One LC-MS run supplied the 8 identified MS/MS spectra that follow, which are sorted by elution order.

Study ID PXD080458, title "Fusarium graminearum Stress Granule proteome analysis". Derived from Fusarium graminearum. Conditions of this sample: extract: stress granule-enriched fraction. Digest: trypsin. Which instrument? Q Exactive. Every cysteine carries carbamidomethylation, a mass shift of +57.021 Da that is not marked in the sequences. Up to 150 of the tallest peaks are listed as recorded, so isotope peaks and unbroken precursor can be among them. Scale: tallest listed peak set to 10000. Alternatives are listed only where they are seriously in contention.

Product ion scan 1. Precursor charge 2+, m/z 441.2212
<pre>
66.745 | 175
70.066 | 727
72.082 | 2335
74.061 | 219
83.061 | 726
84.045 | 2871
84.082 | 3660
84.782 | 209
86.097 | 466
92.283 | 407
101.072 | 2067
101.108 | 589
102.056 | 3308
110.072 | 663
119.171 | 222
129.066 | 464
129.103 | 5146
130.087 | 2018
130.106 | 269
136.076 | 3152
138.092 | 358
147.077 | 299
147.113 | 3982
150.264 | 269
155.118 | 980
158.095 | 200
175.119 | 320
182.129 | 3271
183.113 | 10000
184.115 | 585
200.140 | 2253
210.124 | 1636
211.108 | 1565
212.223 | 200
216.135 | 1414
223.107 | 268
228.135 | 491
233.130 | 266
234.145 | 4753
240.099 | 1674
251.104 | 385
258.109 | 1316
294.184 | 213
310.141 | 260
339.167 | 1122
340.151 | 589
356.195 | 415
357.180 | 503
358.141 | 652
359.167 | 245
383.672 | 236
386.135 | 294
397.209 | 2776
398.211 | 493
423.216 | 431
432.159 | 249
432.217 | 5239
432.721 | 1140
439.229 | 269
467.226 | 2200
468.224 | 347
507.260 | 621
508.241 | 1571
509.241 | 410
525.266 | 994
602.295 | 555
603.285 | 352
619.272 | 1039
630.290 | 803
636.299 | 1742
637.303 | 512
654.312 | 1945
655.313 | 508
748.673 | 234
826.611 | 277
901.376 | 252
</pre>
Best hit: QVEQYSK - secure, 99%
Peak identities:
* 147.113 = y1 +K
* 234.145 = y2 +S
* 397.209 = y3 +Y
* 525.266 = y4 +Q
* 654.312 = y5 +E
* 228.135 = b2 +QV
* 357.180 = b3 +E
* 129.103 = y1-H2O
* 130.087 = y1-NH3
* 216.135 = y2-H2O
* 507.260 = y4-H2O
* 508.241 = y4-NH3
* 636.299 = y5-H2O
* 210.124 = b2-H2O
* 211.108 = b2-NH3
* 339.167 = b3-H2O
* 340.151 = b3-NH3
* 467.226 = b4-H2O
* 630.290 = b5-H2O
* 101.072 = a1
* 200.140 = a2
* 432.217 = p-H2O^2
* 223.107 = YS-CO internal
* 240.099 = EQ-H2O internal
* 251.104 = YS internal
* 258.109 = EQ internal
* 72.082 = imm V
* 84.045 = imm E-H2O
* 84.082 = imm K-NH3
* 101.108 = imm K
* 102.056 = imm E
* 136.076 = imm Y
* 130.106 = y1-H2O isotope
* 398.211 = y3 isotope
* 432.721 = p-H2O^2 isotope
* 509.241 = y4-NH3 isotope
* 637.303 = y5-H2O isotope
* 655.313 = y5 isotope

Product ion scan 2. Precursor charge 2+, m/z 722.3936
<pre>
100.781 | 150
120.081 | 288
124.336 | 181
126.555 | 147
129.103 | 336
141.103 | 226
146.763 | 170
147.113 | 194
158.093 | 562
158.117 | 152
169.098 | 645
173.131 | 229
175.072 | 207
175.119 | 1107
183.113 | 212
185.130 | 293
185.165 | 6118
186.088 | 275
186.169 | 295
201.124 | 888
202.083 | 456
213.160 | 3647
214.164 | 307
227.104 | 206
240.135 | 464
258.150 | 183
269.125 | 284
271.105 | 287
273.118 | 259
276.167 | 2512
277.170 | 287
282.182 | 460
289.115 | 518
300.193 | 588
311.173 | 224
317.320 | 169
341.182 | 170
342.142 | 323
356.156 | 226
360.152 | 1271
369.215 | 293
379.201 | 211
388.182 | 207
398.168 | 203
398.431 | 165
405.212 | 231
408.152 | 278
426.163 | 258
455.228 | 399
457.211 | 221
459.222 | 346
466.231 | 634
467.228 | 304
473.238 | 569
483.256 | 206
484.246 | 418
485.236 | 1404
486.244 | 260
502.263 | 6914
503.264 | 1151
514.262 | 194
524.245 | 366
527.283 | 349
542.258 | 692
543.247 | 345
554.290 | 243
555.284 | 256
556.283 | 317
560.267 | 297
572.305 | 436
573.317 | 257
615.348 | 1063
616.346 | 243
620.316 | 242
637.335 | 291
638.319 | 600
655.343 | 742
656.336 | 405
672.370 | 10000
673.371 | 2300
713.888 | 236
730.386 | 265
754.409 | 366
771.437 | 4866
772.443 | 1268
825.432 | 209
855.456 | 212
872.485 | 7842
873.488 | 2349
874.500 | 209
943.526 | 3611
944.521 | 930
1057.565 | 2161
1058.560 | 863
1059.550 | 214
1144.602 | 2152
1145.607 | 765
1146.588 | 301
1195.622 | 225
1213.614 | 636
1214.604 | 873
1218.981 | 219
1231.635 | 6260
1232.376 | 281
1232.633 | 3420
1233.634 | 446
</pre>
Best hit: VLSSNATVGLPETR - secure, 99%
Peak identities:
* 175.119 = y1 +R
* 276.167 = y2 +T
* 405.212 = y3 +E
* 502.263 = y4 +P
* 615.348 = y5 +L
* 672.370 = y6 +G
* 771.437 = y7 +V
* 872.485 = y8 +T
* 943.526 = y9 +A
* 1057.565 = y10 +N
* 1144.602 = y11 +S
* 1231.635 = y12 +S
* 213.160 = b2 +VL
* 300.193 = b3 +S
* 572.305 = b6 +SNA
* 158.093 = y1-NH3
* 388.182 = y3-NH3
* 485.236 = y4-NH3
* 855.456 = y8-NH3
* 1213.614 = y12-H2O
* 1214.604 = y12-NH3
* 282.182 = b3-H2O
* 369.215 = b4-H2O
* 483.256 = b5-H2O
* 484.246 = b5-NH3
* 554.290 = b6-H2O
* 555.284 = b6-NH3
* 655.343 = b7-H2O
* 754.409 = b8-H2O
* 185.165 = a2
* 713.888 = p-NH3^2
* 173.131 = LS-CO internal
* 175.072 = SS internal
* 183.113 = LS-H2O internal
* 186.088 = NA internal
* 201.124 = LS internal
* 202.083 = SN internal
* 227.104 = PE internal
* 271.105 = SSN-H2O internal
* 273.118 = SNA internal
* 289.115 = SSN internal
* 360.152 = SSNA internal
* 186.169 = a2 isotope
* 214.164 = b2 isotope
* 277.170 = y2 isotope
* 486.244 = y4-NH3 isotope
* 503.264 = y4 isotope
* 673.371 = y6 isotope
* 772.443 = y7 isotope
* 873.488 = y8 isotope
* 1058.560 = y10 isotope
* 1145.607 = y11 isotope
* 1232.633 = y12 isotope
* 1233.634 = y12 2nd isotope

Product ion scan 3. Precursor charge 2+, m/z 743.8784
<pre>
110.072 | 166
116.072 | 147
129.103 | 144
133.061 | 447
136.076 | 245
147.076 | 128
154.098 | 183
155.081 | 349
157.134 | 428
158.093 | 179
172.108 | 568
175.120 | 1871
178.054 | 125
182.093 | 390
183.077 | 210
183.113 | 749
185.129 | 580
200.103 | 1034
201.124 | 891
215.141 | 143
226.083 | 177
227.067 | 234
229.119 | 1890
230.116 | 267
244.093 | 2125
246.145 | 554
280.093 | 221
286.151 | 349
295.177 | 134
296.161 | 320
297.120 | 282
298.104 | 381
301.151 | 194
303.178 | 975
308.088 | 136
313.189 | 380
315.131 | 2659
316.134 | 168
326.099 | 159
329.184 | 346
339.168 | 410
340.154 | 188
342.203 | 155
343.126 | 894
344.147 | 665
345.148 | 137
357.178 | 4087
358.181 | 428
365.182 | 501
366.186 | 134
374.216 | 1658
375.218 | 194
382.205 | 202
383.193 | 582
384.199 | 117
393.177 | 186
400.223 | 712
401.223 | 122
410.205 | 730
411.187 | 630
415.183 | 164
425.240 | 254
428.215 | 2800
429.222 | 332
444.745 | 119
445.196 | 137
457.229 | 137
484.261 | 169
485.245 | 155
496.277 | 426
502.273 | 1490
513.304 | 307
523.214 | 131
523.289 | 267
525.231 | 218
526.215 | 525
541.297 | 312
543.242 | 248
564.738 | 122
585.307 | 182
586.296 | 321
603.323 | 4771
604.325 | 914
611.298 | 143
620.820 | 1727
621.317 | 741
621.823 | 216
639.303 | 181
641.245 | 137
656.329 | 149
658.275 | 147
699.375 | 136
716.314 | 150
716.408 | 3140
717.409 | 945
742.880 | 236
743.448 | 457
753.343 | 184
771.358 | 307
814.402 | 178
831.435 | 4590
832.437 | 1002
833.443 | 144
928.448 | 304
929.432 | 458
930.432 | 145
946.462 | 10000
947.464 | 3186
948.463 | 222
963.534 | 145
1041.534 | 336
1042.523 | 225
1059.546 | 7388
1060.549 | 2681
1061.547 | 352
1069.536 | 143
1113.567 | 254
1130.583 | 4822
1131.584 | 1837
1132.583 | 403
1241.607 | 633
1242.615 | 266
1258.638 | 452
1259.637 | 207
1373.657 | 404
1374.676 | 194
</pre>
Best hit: LDQALDDITQAQR - secure, 99%
Peak identities:
* 175.120 = y1 +R
* 303.178 = y2 +Q
* 374.216 = y3 +A
* 502.273 = y4 +Q
* 603.323 = y5 +T
* 716.408 = y6 +I
* 831.435 = y7 +D
* 946.462 = y8 +D
* 1059.546 = y9 +L
* 1130.583 = y10 +A
* 1258.638 = y11 +Q
* 1373.657 = y12 +D
* 229.119 = b2 +LD
* 357.178 = b3 +Q
* 428.215 = b4 +A
* 541.297 = b5 +L
* 656.329 = b6 +D
* 771.358 = b7 +D
* 158.093 = y1-NH3
* 286.151 = y2-NH3
* 484.261 = y4-H2O
* 485.245 = y4-NH3
* 585.307 = y5-H2O
* 586.296 = y5-NH3
* 699.375 = y6-NH3
* 814.402 = y7-NH3
* 928.448 = y8-H2O
* 929.432 = y8-NH3
* 1041.534 = y9-H2O
* 1042.523 = y9-NH3
* 1241.607 = y11-NH3
* 620.820 = y11-H2O^2
* 339.168 = b3-H2O
* 340.154 = b3-NH3
* 410.205 = b4-H2O
* 411.187 = b4-NH3
* 523.289 = b5-H2O
* 639.303 = b6-NH3
* 753.343 = b7-H2O
* 201.124 = a2
* 329.184 = a3
* 400.223 = a4
* 513.304 = a5
* 157.134 = AL-CO internal
* 172.108 = QA-CO internal
* 185.129 = AL internal
* 200.103 = QA internal
* 215.141 = IT internal
* 230.116 = TQ internal
* 244.093 = DQ internal
* 301.151 = TQA internal
* 313.189 = QAL internal
* 315.131 = DQA internal
* 344.147 = LDD internal
* 415.183 = ALDD internal
* 445.196 = DDIT internal
* 457.229 = LDDI internal
* 316.134 = DQA internal isotope
* 345.148 = LDD internal isotope
* 358.181 = b3 isotope
* 375.218 = y3 isotope
* 401.223 = a4 isotope
* 429.222 = b4 isotope
* 604.325 = y5 isotope
* 621.317 = y11-H2O^2 isotope
* 621.823 = y11-H2O^2 2nd isotope
* 717.409 = y6 isotope
* 832.437 = y7 isotope
* 833.443 = y7 2nd isotope
* 930.432 = y8-NH3 isotope
* 947.464 = y8 isotope
* 948.463 = y8 2nd isotope
* 1060.549 = y9 isotope
* 1061.547 = y9 2nd isotope
* 1131.584 = y10 isotope
* 1132.583 = y10 2nd isotope
* 1242.615 = y11-NH3 isotope
* 1259.637 = y11 isotope

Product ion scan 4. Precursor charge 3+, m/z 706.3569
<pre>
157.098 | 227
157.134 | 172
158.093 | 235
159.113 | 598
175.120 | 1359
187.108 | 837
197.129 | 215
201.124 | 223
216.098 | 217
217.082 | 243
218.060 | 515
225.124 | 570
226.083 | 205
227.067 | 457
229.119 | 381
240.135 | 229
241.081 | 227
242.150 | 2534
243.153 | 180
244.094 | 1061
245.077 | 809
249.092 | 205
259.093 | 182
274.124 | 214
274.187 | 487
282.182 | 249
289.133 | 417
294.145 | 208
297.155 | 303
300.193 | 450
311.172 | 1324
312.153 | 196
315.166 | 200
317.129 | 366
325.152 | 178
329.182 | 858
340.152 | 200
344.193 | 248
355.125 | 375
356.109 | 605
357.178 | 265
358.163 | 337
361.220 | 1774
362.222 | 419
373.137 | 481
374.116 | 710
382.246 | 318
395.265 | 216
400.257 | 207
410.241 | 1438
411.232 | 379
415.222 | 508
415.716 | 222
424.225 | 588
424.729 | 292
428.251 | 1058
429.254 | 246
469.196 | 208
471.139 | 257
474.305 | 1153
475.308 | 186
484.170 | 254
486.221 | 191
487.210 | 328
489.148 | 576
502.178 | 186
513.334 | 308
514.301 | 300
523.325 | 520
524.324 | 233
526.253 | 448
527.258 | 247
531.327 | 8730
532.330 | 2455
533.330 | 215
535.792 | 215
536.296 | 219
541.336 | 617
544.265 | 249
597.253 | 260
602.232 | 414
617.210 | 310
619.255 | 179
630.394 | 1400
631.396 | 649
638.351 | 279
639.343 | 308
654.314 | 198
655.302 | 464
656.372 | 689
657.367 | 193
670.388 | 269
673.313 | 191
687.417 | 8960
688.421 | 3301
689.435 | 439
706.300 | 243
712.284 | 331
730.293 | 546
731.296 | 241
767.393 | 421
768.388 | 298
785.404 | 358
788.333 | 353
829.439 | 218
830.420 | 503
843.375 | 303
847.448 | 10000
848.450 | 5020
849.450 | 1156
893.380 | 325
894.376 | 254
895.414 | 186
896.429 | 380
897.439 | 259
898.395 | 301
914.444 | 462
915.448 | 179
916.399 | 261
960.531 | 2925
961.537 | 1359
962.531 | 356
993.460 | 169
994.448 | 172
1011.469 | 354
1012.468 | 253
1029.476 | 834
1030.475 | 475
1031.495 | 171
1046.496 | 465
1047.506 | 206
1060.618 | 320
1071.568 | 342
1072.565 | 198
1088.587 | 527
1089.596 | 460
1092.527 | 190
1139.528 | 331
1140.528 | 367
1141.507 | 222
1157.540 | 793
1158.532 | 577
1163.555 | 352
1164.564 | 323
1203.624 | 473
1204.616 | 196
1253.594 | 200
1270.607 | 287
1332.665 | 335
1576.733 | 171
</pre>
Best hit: LQSVLDEEDQLCGVGLSVR - secure, 99%
Peak identities:
* 175.120 = y1 +R
* 274.187 = y2 +V
* 361.220 = y3 +S
* 474.305 = y4 +L
* 531.327 = y5 +G
* 630.394 = y6 +V
* 687.417 = y7 +G
* 847.448 = y8 +C
* 424.225 = y8^2
* 960.531 = y9 +L
* 1088.587 = y10 +Q
* 1203.624 = y11 +D
* 1332.665 = y12 +E
* 1576.733 = y14 +DE
* 242.150 = b2 +LQ
* 329.182 = b3 +S
* 428.251 = b4 +V
* 541.336 = b5 +L
* 785.404 = b7 +DE
* 914.444 = b8 +E
* 1029.476 = b9 +D
* 1157.540 = b10 +Q
* 1270.607 = b11 +L
* 158.093 = y1-NH3
* 344.193 = y3-NH3
* 514.301 = y5-NH3
* 670.388 = y7-NH3
* 829.439 = y8-H2O
* 830.420 = y8-NH3
* 415.222 = y8-H2O^2
* 415.716 = y8-NH3^2
* 1071.568 = y10-NH3
* 535.792 = y10-H2O^2
* 225.124 = b2-NH3
* 311.172 = b3-H2O
* 312.153 = b3-NH3
* 410.241 = b4-H2O
* 523.325 = b5-H2O
* 638.351 = b6-H2O
* 639.343 = b6-NH3
* 767.393 = b7-H2O
* 896.429 = b8-H2O
* 1011.469 = b9-H2O
* 1139.528 = b10-H2O
* 1253.594 = b11-NH3
* 400.257 = a4
* 157.098 = GV internal
* 159.113 = SV-CO internal
* 187.108 = SV internal
* 201.124 = LS internal
* 216.098 = QS internal
* 217.082 = DE-CO internal
* 218.060 = CG internal
* 227.067 = DE-H2O internal
* 229.119 = LD internal
* 241.081 = EE-H2O internal
* 244.094 = DQ internal
* 245.077 = DE internal
* 259.093 = EE internal
* 274.124 = LC internal
* 282.182 = SVL-H2O internal
* 297.155 = QSV-H2O internal
* 300.193 = SVL internal
* 315.166 = QSV internal
* 317.129 = CGV internal
* 340.152 = LDE-H2O internal
* 355.125 = EDQ-H2O internal
* 357.178 = DQL internal
* 358.163 = LDE internal
* 373.137 = EDQ internal
* 486.221 = EDQL internal
* 489.148 = DEED internal
* 502.178 = EEDQ internal
* 243.153 = b2 isotope
* 362.222 = y3 isotope
* 424.729 = y8^2 isotope
* 429.254 = b4 isotope
* 475.308 = y4 isotope
* 524.324 = b5-H2O isotope
* 532.330 = y5 isotope
* 533.330 = y5 2nd isotope
* 536.296 = y10-H2O^2 isotope
* 631.396 = y6 isotope
* 688.421 = y7 isotope
* 848.450 = y8 isotope
* 849.450 = y8 2nd isotope
* 897.439 = b8-H2O isotope
* 915.448 = b8 isotope
* 961.537 = y9 isotope
* 1012.468 = b9-H2O isotope
* 1030.475 = b9 isotope
* 1072.565 = y10-NH3 isotope
* 1089.596 = y10 isotope
* 1140.528 = b10-H2O isotope

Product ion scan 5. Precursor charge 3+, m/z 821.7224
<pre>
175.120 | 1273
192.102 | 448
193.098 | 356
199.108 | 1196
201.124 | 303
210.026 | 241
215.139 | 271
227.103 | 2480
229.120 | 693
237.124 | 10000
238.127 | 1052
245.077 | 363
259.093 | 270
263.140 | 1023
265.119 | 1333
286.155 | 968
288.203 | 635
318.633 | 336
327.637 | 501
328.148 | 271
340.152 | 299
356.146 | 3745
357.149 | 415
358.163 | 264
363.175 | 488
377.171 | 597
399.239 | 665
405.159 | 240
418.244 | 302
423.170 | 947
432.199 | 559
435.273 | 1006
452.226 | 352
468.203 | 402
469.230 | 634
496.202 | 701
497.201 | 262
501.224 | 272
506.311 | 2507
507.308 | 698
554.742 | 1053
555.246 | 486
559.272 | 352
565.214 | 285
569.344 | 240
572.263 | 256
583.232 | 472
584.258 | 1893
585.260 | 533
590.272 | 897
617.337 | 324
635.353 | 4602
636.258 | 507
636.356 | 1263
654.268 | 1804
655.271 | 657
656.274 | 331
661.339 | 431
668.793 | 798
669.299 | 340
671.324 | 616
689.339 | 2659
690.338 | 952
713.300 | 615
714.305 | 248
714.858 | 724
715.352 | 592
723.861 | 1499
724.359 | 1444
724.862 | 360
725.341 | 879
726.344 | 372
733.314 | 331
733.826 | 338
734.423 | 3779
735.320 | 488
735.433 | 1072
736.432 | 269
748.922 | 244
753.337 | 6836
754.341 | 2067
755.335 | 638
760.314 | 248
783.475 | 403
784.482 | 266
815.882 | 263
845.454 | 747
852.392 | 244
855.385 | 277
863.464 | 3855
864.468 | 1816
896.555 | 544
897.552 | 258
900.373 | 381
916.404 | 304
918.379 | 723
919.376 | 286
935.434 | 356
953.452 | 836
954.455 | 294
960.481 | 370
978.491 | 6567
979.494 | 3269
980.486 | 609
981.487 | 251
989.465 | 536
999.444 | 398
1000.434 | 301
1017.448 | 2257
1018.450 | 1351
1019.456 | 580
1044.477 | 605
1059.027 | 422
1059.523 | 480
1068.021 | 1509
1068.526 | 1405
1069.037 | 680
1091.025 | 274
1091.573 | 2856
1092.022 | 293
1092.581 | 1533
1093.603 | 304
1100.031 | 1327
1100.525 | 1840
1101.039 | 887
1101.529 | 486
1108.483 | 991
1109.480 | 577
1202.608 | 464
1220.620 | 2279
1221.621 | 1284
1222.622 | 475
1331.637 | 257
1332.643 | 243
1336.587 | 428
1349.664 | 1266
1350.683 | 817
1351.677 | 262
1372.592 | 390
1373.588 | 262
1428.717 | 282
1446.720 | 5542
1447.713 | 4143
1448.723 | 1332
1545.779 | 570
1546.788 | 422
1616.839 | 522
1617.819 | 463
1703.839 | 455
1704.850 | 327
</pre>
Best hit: TYPGM(+15.99)GHSAVPEELDEVEAFLR - secure, 98%
Peak identities:
* 175.120 = y1 +R
* 288.203 = y2 +L
* 435.273 = y3 +F
* 506.311 = y4 +A
* 635.353 = y5 +E
* 734.423 = y6 +V
* 863.464 = y7 +E
* 978.491 = y8 +D
* 1091.573 = y9 +L
* 1220.620 = y10 +E
* 1349.664 = y11 +E
* 1446.720 = y12 +P
* 723.861 = y12^2
* 1545.779 = y13 +V
* 1703.839 = y15 +SA
* 1100.031 = y20^2
* 265.119 = b2 +TY
* 760.314 = b7
* 918.379 = b9 +SA
* 1017.448 = b10 +V
* 1372.592 = b13 +PEE
* 418.244 = y3-NH3
* 617.337 = y5-H2O
* 845.454 = y7-H2O
* 960.481 = y8-H2O
* 1202.608 = y10-H2O
* 1428.717 = y12-H2O
* 714.858 = y12-H2O^2
* 1068.021 = y20-CH4SO^2
* 1091.025 = y20-H2O^2
* 900.373 = b9-H2O
* 953.452 = b10-CH4SO
* 999.444 = b10-H2O
* 237.124 = a2
* 199.108 = PE-CO internal
* 201.124 = LD-CO internal
* 227.103 = PE internal
* 229.120 = LD internal
* 245.077 = DE internal
* 259.093 = EE internal
* 340.152 = ELD-H2O internal
* 356.146 = PEE internal
* 358.163 = ELD internal
* 469.230 = PEEL internal
* 496.202 = PGM(+15.99)GH internal
* 583.232 = PGM(+15.99)GHS internal
* 584.258 = PEELD internal
* 713.300 = PEELDE internal
* 238.127 = a2 isotope
* 357.149 = PEE internal isotope
* 497.201 = PGM(+15.99)GH internal isotope
* 585.260 = PEELD internal isotope
* 636.356 = y5 isotope
* 714.305 = PEELDE internal isotope
* 724.359 = y12^2 isotope
* 724.862 = y12^2 2nd isotope
* 864.468 = y7 isotope
* 919.376 = b9 isotope
* 954.455 = b10-CH4SO isotope
* 979.494 = y8 isotope
* 1018.450 = b10 isotope
* 1019.456 = b10 2nd isotope
* 1068.526 = y20-CH4SO^2 isotope
* 1092.581 = y9 isotope
* 1100.525 = y20^2 isotope
* 1221.621 = y10 isotope
* 1222.622 = y10 2nd isotope
* 1373.588 = b13 isotope
* 1447.713 = y12 isotope
* 1448.723 = y12 2nd isotope
* 1546.788 = y13 isotope
* 1704.850 = y15 isotope

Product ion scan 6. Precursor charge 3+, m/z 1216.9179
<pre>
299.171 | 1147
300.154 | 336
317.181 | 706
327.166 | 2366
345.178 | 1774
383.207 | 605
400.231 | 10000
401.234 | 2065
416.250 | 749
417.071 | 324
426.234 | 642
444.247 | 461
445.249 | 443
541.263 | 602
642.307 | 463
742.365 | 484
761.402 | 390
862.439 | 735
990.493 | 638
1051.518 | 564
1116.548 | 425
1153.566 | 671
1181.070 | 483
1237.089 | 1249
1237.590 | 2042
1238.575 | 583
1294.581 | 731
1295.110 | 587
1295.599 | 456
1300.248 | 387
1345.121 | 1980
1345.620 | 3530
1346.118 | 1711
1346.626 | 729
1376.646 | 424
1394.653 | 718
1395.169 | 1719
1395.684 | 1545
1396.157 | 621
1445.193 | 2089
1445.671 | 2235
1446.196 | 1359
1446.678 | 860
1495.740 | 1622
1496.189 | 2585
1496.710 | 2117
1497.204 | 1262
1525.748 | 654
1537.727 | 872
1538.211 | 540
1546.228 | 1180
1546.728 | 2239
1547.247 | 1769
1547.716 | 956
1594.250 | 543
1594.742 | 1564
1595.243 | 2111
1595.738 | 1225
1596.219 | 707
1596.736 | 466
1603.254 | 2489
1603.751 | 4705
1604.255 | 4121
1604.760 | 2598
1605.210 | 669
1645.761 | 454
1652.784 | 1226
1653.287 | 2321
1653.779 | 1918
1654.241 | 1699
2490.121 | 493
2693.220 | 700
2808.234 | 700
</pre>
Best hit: TGSVVNTTTVTDNEEFRTTAEELYQTFVDPQR - probable, 90%
Peak identities:
* 400.231 = y3 +PQR
* 761.402 = y6 +FVD
* 862.439 = y7 +T
* 990.493 = y8 +Q
* 1153.566 = y9 +Y
* 1237.089 = y20^2
* 1294.581 = y21^2 +D
* 1345.121 = y22^2 +T
* 1394.653 = y23^2 +V
* 1445.193 = y24^2 +T
* 1546.228 = y26^2 +TT
* 1603.254 = y27^2 +N
* 1652.784 = y28^2 +V
* 345.178 = b4
* 444.247 = b5 +V
* 383.207 = y3-NH3
* 1537.727 = y26-NH3^2
* 1594.250 = y27-H2O^2
* 1594.742 = y27-NH3^2
* 327.166 = b4-H2O
* 426.234 = b5-H2O
* 541.263 = b6-NH3
* 642.307 = b7-NH3
* 742.365 = b8-H2O
* 317.181 = a4
* 416.250 = a5
* 401.234 = y3 isotope
* 1237.590 = y20^2 isotope
* 1345.620 = y22^2 isotope
* 1346.118 = y22^2 2nd isotope
* 1346.626 = y22^2 3rd isotope
* 1546.728 = y26^2 isotope
* 1595.243 = y27-NH3^2 isotope
* 1595.738 = y27-NH3^2 2nd isotope
* 1603.751 = y27^2 isotope
* 1604.255 = y27^2 2nd isotope
* 1604.760 = y27^2 3rd isotope
* 1653.287 = y28^2 isotope
* 1653.779 = y28^2 2nd isotope

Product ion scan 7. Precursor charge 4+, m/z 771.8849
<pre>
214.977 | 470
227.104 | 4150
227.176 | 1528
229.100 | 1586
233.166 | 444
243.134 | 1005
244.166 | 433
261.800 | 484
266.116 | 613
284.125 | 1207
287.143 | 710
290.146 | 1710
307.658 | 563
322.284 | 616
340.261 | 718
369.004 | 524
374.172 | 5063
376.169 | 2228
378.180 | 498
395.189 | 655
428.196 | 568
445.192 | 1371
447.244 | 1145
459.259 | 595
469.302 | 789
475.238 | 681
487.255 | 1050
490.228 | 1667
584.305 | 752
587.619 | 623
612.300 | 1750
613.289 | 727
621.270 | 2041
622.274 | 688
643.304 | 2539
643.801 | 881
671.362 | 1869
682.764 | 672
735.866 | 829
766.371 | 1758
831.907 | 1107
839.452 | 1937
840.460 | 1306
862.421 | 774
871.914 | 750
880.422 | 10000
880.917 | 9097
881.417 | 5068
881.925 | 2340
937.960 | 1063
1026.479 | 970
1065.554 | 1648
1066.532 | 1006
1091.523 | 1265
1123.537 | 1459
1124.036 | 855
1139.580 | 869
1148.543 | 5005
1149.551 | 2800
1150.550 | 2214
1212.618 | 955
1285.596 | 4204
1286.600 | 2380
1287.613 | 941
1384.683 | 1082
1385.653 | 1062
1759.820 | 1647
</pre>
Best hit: LILESDPAPEFIPMFVHGTQQIMAEDR - secure, 99%
Peak identities:
* 290.146 = y2 +DR
* 490.228 = y4 +AE
* 621.270 = y5 +M
* 862.421 = y7 +QI
* 1091.523 = y9 +TQ
* 1148.543 = y10 +G
* 1285.596 = y11 +H
* 643.304 = y11^2
* 1384.683 = y12 +V
* 766.371 = y13^2 +F
* 831.907 = y14^2 +M
* 1759.820 = y15 +P
* 880.422 = y15^2
* 1123.537 = y19^2
* 227.176 = b2 +LI
* 340.261 = b3 +L
* 469.302 = b4 +E
* 671.362 = b6 +SD
* 839.452 = b8 +PA
* 1065.554 = b10 +PE
* 1212.618 = b11 +F
* 871.914 = y15-NH3^2
* 227.104 = PE internal
* 229.100 = PM internal
* 243.134 = LE internal
* 284.125 = DPA internal
* 374.172 = PEF internal
* 376.169 = PMF internal
* 445.192 = LESD internal
* 475.238 = PMFV internal
* 487.255 = PEFI internal
* 612.300 = PMFVH internal
* 622.274 = y5 isotope
* 643.801 = y11^2 isotope
* 840.460 = b8 isotope
* 880.917 = y15^2 isotope
* 881.417 = y15^2 2nd isotope
* 881.925 = y15^2 3rd isotope
* 1124.036 = y19^2 isotope
* 1149.551 = y10 isotope
* 1150.550 = y10 2nd isotope
* 1286.600 = y11 isotope
* 1287.613 = y11 2nd isotope

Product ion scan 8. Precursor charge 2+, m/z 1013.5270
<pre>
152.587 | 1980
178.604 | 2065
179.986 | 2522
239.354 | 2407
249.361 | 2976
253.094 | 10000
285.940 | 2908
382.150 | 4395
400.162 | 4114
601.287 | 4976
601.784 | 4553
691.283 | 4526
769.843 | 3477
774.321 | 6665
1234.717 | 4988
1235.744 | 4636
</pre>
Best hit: HDFYQTPVNVIASFFLK - probable, 90%
Peak identities:
* 1234.717 = y11
* 253.094 = b2 +HD
* 400.162 = b3 +F
* 691.283 = b5 +YQ
* 601.287 = b10^2
* 382.150 = b3-H2O
* 774.321 = b6-H2O
* 601.784 = b10^2 isotope